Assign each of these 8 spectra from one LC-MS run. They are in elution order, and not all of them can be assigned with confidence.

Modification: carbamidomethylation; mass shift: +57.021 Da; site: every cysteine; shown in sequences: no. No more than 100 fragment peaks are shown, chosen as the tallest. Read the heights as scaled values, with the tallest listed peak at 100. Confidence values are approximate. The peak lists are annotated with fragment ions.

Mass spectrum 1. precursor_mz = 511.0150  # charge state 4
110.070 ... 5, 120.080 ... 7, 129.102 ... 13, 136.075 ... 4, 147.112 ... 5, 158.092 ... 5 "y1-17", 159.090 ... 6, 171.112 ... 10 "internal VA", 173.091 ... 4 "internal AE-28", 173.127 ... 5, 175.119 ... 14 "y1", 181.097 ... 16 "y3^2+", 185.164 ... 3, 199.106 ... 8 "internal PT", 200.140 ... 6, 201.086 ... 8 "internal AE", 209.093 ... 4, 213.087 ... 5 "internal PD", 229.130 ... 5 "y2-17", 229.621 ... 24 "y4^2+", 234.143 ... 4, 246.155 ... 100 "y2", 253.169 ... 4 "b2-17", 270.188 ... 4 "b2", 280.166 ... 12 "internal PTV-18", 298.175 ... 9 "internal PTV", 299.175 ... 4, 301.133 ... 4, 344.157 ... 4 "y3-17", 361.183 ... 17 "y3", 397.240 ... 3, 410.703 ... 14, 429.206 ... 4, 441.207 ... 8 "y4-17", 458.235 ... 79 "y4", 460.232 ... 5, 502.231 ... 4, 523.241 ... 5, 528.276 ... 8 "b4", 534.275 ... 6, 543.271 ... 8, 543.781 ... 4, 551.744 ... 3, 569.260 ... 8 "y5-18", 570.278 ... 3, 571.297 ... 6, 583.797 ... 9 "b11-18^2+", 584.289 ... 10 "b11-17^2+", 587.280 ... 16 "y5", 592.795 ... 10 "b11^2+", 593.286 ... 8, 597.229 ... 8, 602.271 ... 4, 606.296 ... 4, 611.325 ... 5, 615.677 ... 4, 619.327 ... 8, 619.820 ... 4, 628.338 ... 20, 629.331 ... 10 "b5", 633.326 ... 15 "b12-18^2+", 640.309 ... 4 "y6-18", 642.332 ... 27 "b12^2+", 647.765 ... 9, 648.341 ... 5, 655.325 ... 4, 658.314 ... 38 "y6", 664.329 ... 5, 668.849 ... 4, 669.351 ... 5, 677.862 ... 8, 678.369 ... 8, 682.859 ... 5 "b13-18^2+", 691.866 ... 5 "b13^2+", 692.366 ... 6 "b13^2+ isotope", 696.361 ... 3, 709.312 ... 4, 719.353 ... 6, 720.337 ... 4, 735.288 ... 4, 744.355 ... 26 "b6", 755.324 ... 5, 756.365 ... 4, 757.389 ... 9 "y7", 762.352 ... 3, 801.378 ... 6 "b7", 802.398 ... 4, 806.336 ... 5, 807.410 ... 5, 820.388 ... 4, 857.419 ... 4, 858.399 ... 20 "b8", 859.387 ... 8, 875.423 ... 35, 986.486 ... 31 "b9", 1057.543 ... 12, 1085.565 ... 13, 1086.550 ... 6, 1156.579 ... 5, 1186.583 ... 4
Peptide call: IREETDGGKPTVVAEPDAR isolated at M+1, 99%
Calculated monoisotopic mass: 2039.0283 Da

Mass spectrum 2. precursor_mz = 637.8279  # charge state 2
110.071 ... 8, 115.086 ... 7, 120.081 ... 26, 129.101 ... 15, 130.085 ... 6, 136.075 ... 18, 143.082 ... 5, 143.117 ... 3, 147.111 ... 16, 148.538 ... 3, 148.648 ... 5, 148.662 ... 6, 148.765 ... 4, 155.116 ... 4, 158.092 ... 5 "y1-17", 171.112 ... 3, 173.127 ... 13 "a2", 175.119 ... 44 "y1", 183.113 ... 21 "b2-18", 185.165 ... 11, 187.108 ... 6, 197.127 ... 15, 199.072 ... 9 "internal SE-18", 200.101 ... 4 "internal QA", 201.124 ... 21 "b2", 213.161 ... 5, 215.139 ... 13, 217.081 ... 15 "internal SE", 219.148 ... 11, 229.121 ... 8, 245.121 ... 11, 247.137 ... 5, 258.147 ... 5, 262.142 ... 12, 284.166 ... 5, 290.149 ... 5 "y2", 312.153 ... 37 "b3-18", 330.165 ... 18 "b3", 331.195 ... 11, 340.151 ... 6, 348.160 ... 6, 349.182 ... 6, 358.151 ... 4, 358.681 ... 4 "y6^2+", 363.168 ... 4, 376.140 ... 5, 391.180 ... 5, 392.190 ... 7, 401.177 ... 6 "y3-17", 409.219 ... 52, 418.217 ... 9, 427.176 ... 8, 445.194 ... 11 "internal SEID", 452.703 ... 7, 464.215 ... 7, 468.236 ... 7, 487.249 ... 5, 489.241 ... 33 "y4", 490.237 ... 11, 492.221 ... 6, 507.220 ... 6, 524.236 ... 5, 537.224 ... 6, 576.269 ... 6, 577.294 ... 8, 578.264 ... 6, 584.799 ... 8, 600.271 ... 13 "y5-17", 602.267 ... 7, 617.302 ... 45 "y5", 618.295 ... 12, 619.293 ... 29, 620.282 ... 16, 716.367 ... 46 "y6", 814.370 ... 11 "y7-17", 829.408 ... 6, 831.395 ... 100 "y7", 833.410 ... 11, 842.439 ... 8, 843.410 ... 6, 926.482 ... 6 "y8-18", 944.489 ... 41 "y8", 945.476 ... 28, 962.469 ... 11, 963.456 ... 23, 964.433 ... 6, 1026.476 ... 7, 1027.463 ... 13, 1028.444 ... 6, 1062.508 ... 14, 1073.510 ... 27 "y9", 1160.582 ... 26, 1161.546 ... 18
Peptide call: LSEIDVQAQDR isolated at M+1, 99%
Calculated monoisotopic mass: 1272.6310 Da

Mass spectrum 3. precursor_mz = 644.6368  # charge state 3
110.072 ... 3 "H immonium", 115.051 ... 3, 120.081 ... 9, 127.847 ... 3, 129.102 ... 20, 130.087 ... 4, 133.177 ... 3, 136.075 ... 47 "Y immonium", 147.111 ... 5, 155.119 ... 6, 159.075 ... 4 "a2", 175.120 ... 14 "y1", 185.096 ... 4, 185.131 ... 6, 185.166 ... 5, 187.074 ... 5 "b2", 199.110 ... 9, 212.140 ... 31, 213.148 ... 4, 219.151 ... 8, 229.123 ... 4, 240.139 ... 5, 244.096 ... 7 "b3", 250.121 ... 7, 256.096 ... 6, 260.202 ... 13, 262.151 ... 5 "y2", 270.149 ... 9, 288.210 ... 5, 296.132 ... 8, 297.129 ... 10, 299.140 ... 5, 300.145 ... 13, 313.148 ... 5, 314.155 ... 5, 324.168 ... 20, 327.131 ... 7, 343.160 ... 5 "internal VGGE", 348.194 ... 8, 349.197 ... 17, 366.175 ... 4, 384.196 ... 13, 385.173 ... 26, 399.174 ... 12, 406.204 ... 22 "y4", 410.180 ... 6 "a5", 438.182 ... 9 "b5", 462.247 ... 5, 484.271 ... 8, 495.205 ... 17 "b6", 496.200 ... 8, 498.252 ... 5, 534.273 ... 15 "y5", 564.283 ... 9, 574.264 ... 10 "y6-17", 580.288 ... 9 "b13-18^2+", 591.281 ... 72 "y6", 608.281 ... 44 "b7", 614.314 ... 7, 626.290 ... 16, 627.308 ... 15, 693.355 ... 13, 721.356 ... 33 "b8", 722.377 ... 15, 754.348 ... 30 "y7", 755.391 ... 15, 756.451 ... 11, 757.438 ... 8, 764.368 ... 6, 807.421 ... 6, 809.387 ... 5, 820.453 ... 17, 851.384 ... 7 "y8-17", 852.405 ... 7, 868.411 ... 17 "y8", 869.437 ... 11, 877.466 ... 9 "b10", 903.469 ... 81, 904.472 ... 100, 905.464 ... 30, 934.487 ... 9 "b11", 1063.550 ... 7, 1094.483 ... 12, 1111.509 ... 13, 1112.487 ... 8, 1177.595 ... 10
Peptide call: DAGGHGIIVGGENYGQGSSR isolated at M+1, 95%; DAGGHGIIVGGEN[+0.9840]YGQGSSR, 5%
Calculated monoisotopic mass: 1929.8929 Da

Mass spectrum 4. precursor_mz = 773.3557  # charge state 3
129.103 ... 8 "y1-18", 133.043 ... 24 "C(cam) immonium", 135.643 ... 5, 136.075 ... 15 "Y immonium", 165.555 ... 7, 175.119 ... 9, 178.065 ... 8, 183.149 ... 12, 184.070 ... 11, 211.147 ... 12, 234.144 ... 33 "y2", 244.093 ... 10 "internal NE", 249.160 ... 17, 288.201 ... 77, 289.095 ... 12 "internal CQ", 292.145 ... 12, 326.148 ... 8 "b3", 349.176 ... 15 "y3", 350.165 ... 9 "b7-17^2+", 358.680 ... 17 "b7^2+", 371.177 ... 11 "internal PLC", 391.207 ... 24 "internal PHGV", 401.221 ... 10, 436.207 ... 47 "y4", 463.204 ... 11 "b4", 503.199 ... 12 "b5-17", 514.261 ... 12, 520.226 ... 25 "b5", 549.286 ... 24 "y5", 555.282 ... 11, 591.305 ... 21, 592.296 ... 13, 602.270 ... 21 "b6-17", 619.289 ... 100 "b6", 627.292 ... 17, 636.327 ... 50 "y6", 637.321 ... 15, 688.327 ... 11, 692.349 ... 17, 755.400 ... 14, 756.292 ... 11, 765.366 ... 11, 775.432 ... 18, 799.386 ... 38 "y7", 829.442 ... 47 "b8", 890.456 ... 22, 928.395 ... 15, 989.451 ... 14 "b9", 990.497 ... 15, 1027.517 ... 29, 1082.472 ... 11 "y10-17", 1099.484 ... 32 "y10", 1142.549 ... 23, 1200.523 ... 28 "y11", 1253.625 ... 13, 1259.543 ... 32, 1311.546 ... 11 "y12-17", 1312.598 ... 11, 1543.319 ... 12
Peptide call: NNPHGVPLCQTGNEYSISDSK isolated at M+1, 99%
Calculated monoisotopic mass: 2316.0441 Da

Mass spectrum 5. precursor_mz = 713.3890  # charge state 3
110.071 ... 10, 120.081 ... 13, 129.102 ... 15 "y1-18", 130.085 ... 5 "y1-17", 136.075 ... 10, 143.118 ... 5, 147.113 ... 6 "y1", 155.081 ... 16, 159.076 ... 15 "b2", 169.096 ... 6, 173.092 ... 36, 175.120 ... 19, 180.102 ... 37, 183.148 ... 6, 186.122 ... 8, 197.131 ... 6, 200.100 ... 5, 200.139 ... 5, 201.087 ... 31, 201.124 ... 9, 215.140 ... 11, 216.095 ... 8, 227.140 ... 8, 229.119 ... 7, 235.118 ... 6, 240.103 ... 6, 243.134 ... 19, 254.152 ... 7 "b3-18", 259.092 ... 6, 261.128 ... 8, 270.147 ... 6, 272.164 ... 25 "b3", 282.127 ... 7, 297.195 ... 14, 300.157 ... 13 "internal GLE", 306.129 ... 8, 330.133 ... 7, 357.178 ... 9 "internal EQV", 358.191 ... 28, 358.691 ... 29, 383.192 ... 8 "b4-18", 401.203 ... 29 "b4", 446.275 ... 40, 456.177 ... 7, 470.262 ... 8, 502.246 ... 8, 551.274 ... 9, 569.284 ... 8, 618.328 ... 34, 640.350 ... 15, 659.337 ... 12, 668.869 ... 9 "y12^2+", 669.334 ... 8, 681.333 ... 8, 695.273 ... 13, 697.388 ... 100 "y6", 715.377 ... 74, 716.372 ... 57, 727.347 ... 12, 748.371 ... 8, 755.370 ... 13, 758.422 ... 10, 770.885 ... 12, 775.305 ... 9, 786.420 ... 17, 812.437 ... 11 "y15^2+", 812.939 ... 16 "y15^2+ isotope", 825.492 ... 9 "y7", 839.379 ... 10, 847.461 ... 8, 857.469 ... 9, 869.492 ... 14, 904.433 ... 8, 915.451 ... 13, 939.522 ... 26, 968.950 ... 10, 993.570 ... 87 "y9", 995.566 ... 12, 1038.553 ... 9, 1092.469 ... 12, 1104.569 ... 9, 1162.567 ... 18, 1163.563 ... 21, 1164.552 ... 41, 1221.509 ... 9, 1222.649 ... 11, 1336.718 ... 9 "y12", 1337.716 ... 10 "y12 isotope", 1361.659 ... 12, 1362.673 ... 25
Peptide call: TGLEITSVNTQPAKPPEQVK isolated at M+1, 90%
Calculated monoisotopic mass: 2136.1426 Da

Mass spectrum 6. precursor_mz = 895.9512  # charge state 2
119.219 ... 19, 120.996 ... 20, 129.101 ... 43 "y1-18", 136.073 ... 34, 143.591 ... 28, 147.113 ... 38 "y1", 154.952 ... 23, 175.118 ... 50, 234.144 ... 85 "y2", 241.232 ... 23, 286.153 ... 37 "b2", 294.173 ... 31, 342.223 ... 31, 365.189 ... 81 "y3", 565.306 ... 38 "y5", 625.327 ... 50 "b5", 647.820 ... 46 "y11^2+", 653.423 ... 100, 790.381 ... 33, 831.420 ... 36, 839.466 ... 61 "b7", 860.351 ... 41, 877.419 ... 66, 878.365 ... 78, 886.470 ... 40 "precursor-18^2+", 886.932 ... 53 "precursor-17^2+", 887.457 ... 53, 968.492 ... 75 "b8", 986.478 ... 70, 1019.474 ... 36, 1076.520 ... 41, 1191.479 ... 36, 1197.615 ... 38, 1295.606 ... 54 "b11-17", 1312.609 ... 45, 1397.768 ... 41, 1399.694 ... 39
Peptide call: ERIPETLEQESIMSK isolated at M+1, 95%
Calculated monoisotopic mass: 1788.8928 Da

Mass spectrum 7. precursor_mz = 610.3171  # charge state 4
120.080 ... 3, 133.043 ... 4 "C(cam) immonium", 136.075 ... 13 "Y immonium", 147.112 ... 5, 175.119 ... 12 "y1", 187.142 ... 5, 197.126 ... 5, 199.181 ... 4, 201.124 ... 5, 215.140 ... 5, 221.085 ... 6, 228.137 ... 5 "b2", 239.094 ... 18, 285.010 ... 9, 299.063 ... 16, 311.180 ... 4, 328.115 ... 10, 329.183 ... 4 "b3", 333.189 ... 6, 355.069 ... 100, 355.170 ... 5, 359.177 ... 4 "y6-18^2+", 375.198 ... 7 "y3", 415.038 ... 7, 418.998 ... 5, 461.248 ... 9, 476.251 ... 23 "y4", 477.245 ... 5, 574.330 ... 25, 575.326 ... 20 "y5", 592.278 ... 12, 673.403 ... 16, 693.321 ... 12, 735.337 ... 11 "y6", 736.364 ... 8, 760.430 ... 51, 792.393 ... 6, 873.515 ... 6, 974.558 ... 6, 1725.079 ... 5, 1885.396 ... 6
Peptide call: INTLLAPLHHQETAYCVTAER isolated at M+1, 90%
Calculated monoisotopic mass: 2436.2220 Da

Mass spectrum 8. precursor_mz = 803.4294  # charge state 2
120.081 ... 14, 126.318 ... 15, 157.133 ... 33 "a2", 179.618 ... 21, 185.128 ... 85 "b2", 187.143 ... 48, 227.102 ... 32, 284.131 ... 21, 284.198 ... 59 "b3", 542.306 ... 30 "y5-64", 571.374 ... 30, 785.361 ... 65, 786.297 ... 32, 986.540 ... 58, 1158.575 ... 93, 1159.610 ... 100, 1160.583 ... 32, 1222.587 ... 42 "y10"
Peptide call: AIVVPEINYGQM[+15.9949]VR isolated at M+1, 60%

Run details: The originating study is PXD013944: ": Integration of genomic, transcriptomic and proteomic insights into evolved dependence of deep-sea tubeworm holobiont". Trophosome proteins extracted, separated by SDS-PAGE, in-gel trypsin digested; LC-MS/MS on LTQ Orbitrap; Mascot search against host and symbiont databases, emPAI quantitation. The sample: organism: Paraescarpia echinospica with endosymbiont; material: trophosome; setting: deep-sea cold seep. The sample was digested using trypsin. The experiment used LTQ Orbitrap as its mass spectrometer.